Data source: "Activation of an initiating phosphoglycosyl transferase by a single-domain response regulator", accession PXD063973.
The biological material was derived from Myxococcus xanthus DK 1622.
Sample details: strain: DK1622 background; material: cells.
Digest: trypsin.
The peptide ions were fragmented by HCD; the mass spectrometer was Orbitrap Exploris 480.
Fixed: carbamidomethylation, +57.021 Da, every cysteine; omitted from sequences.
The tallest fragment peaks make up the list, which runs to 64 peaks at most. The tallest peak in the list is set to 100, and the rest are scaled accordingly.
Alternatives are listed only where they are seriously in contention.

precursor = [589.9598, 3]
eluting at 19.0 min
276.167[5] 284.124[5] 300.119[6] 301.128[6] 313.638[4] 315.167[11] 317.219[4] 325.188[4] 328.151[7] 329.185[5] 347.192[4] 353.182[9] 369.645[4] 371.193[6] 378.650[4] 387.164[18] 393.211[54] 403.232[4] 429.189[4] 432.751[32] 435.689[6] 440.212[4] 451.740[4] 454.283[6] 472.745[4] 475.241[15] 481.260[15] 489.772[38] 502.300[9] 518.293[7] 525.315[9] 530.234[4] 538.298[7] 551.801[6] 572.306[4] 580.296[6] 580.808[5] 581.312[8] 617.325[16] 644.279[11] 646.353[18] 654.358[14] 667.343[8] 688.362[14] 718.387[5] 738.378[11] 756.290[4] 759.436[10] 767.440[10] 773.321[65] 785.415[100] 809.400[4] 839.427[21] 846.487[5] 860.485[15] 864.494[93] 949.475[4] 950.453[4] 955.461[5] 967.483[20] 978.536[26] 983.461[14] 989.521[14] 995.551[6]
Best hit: HYQTNEPIPADVVER
How sure: very high, 99%
Modifications: none | Calculated mass: 1766.8588 Da | Mass error: -0.7 ppm | Share of listed intensity explained: 41% | Cleavages seen: 11 of 14 | Protein: Peptidase, M3 (Thimet oligopeptidase) family (MXAN_5836, Q1D050) | Protein positions: 532-546 | Taxon: Myxococcus xanthus | Order not shown by the fragments: H1-Y2, V13-R15
Explained peaks:
284.124 internal PAD
301.128 b2
313.638 b5-H2O^2
378.650 b6-NH3^2
387.164 b6^2
393.211 y7^2
403.232 y3
429.189 b3
435.689 b7^2
502.300 y4
530.234 b4
617.325 y5
644.279 b5
688.362 y6
756.290 b6-NH3
773.321 b6
785.415 y7
955.461 a8
983.461 b8
995.551 y9
Probably co-isolated: SLNPLEAHGLK (2+), giving b3 315.167, y3 317.219, y5 525.315, y6 654.358, y7 767.440, y8 864.494, y9 978.536